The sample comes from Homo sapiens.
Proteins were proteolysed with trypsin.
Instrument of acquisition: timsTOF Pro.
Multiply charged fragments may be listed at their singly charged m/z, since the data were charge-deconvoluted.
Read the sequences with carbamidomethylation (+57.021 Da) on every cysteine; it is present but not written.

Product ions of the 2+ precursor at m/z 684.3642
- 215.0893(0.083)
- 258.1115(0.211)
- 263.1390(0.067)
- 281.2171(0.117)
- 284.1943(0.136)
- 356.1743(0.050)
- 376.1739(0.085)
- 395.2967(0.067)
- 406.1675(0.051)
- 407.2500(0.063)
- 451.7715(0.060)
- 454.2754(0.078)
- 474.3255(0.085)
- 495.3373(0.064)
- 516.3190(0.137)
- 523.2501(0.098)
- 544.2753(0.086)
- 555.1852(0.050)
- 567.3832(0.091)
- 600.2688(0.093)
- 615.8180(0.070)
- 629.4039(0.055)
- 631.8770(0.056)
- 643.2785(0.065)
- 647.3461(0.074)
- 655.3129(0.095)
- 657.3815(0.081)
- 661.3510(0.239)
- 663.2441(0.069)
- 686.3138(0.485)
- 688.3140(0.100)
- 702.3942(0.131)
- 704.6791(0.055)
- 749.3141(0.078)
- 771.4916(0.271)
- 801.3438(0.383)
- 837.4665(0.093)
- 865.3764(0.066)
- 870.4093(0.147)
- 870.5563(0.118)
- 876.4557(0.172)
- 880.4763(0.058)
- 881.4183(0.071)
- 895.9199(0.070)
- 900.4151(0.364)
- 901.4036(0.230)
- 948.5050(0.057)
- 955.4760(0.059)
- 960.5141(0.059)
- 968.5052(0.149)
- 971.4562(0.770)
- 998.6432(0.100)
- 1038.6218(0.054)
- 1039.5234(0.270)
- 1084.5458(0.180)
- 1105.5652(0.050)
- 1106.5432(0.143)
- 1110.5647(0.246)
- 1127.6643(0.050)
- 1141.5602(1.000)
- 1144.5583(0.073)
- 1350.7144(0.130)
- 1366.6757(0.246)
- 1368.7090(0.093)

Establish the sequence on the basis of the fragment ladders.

Precursor at m/z 684.3642 and 2+, hence neutral mass 1366.714 Da.

y series read C-terminus first; origin at water plus a proton (19.018):
y(n) 523.2501: +504.2323 = an unassigned stretch
y(n) 686.3138: +163.0637 = Y
y(n) 801.3438: +115.0300 = D
y(n) 900.4151: +99.0713 = V
y(n) 971.4562: +71.0411 = A
y(n) 1084.5458: +113.0896 = L/I
y(n) 1141.5602: +57.0144 = G
How far from the last y ion to MH+? 226.16 = possibly L/I + L/I

b ions in order from the N-terminus, measured from a proton (1.007):
b(n) 284.1943: +283.1870 = an unassigned stretch
b(n) 567.3832: +283.1889 = an unassigned stretch

Putting the steps together: {226.16}GLAVDY{504.2323}. This is not a full sequence. L stands for leucine or isoleucine, which have the same mass.

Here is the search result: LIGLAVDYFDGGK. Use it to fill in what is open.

- LI: calculated 226.168, observed 226.16
- FDGGK: calculated 504.233, observed 504.2323
The peptide's calculated mass is 1366.713 Da.

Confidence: almost certain
Explained peaks:
284.1943 → b3
523.2501 → y5
567.3832 → b6
686.3138 → y6
801.3438 → y7
900.4151 → y8
971.4562 → y9
1084.5458 → y10
1141.5602 → y11